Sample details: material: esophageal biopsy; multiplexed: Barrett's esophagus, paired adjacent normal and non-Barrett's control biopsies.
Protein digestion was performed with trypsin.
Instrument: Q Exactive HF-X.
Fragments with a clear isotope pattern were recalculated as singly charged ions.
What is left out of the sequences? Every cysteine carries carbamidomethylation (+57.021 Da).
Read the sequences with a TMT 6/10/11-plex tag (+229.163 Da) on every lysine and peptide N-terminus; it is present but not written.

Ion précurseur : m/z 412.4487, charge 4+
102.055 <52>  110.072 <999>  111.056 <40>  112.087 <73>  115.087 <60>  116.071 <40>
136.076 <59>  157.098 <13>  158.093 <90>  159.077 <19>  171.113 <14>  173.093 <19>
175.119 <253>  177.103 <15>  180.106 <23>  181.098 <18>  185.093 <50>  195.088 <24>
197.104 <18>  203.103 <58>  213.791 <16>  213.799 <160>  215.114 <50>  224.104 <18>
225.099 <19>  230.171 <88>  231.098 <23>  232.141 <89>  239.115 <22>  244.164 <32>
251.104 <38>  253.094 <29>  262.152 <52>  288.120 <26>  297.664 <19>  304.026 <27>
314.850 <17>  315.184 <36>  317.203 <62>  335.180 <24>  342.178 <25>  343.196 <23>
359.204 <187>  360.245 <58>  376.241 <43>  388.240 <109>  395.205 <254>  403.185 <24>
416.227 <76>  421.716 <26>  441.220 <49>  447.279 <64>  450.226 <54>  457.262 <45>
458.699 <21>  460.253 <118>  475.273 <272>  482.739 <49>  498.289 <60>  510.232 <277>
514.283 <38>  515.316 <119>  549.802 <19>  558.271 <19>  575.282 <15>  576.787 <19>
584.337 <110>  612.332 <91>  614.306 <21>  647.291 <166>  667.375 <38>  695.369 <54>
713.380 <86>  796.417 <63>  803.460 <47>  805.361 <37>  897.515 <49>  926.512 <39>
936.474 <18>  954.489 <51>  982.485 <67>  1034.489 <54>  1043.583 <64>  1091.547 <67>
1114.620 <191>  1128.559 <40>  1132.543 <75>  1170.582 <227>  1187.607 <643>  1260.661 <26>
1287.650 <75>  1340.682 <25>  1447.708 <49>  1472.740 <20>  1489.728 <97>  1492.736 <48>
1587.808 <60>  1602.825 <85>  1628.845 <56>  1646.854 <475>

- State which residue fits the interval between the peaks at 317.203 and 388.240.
  A difference of 71.037 is observed; it matches alanine (A), residue mass 71.037.

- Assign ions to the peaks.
  175.119 = y1, 232.141 = y2, 395.205 = y3, 510.232 = y4, 647.291 = y5, 805.361 = y7, 403.185 = y7^2+, 317.203 = b1, 388.240 = b2, 475.273 = b3, 612.332 = b4, 713.380 = b5, 421.716 = b6^2+, 450.226 = b7^2+, 158.093 = y1-NH3, 215.114 = y2-NH3, 458.699 = y8-H2O^2+, 457.262 = b3-H2O, 297.664 = b4-H2O^2+, 695.369 = b5-H2O, 441.220 = b7-H2O^2+, 982.485 = b8-H2O, 360.245 = a2, 447.279 = a3, 584.337 = a4, 159.077 = int. AS, 197.104 = int. SH-CO, 203.103 = int. TE-CO, 225.099 = int. SH, 231.098 = int. TE, 239.115 = int. HT, 253.094 = int. HD, 288.120 = int. TEG, 102.055 = Imm-E, 110.072 = Imm-H, 112.087 = Imm-R-NH3, 136.076 = Imm-Y, 230.171 = whole tag

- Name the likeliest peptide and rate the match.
  SASHTEGTHDYGR (99%)

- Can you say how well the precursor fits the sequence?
  Theoretical m/z = 412.4485, thus error = +0.6 ppm.

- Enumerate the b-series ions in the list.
  b1, b2, b3, b4, b5, b6 and b7.